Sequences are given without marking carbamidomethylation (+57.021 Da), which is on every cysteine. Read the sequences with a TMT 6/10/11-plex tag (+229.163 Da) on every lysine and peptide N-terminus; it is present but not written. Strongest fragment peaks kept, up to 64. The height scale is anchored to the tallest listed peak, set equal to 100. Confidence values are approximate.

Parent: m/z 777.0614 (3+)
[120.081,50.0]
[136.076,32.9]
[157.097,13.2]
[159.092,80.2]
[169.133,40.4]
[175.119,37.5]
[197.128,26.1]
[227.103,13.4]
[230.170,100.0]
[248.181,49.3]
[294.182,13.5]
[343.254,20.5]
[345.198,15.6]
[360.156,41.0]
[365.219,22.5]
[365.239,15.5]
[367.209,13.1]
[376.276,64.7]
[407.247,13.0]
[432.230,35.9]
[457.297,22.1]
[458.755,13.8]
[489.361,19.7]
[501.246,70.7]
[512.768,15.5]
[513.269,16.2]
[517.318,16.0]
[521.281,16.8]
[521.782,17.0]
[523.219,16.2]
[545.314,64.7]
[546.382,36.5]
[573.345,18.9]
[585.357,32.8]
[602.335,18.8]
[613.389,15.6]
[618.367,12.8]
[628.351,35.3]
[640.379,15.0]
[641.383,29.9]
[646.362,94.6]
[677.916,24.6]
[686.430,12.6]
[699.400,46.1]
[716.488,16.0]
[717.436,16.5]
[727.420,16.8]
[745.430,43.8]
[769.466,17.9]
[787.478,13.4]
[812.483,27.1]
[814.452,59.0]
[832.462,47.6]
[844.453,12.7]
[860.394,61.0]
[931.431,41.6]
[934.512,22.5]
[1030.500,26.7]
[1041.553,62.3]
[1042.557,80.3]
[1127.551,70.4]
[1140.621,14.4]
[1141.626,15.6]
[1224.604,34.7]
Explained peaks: y1 +R at 175.119, y3 +YY at 501.246, y6 +PFD at 860.394, y7 +A at 931.431, y8 +V at 1030.500, y9 +P at 1127.551, y10 +P at 1224.604, b1 +D at 345.198, b2 +S at 432.230, b3 +L at 545.314, b4 +T at 646.362, b5 +V at 745.430, b6 +S at 832.462, b4-H2O at 628.351, b5-H2O at 727.420, b6-H2O at 814.452, a3 at 517.318, a4 at 618.367, a5 at 717.436, internal PV-CO at 169.133, internal PV at 197.128, internal PPV at 294.182, internal PFD at 360.156, internal PPVA at 365.219, internal PFDY at 523.219, immonium F at 120.081, immonium Y at 136.076, immonium W at 159.092, intact tag at 230.170
Leading candidate: DSLTVSWSPPVAPFDYYR, probability 0.99
Molecular formula: C107[13C]4H158N23[15N]O31 | Monoisotopic mass: 2328.1629 Da | Precursor error: -0.2 ppm | Cleavages seen: 13 of 17 | Measured neutral mass: 2328.162 Da

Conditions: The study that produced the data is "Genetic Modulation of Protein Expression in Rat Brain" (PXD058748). The sample was prepared from Rattus norvegicus. Recorded for this sample: material: whole brain. Cleavage enzyme: trypsin. The measurements used Orbitrap Fusion as the mass spectrometer and HCD for fragmentation.